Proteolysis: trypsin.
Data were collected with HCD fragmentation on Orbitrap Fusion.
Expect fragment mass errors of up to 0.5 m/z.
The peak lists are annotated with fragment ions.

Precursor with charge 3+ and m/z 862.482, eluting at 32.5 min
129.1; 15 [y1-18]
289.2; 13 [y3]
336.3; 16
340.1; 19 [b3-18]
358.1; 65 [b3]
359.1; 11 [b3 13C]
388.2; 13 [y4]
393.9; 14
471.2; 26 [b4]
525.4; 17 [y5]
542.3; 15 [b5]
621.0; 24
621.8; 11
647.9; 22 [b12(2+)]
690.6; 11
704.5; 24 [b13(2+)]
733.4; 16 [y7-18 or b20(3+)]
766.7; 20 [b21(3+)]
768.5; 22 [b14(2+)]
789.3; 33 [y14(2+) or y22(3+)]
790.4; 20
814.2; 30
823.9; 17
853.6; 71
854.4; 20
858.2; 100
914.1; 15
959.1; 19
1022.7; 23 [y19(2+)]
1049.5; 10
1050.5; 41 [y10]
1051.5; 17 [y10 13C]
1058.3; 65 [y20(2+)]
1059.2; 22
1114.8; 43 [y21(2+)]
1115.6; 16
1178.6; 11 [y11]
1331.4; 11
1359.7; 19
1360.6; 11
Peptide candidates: {"GYHLAQGNPAREIKPTTILHVAAK": "90%"}
PTMs: none
Backbone bonds with an ion: 9 of 23